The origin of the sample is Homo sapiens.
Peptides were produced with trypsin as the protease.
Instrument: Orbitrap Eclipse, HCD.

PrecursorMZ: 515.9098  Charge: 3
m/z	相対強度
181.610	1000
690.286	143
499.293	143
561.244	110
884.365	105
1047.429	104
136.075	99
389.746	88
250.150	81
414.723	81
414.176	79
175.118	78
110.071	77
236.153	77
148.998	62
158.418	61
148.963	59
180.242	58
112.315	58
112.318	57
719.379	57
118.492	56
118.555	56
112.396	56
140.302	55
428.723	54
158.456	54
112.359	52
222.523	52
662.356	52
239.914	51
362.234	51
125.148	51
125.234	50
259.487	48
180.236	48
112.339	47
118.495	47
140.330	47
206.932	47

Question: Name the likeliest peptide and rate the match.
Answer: [TMTpro]-GHYGHEC[Carbamidomethyl]PER (prob. 0.99)

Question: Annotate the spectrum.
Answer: {"110.07": "imm(H)", "136.08": "imm(Y)", "175.12": "y1", "250.15": "b2++", "362.23": "b1", "414.18": "y6++", "428.72": "b5++", "499.29": "b2", "561.24": "y4", "662.36": "b3", "690.29": "y5", "719.38": "b4", "884.37": "y7", "1047.43": "y8"}

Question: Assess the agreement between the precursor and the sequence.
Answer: Expected m/z 515.9111; deviation -2.5 ppm.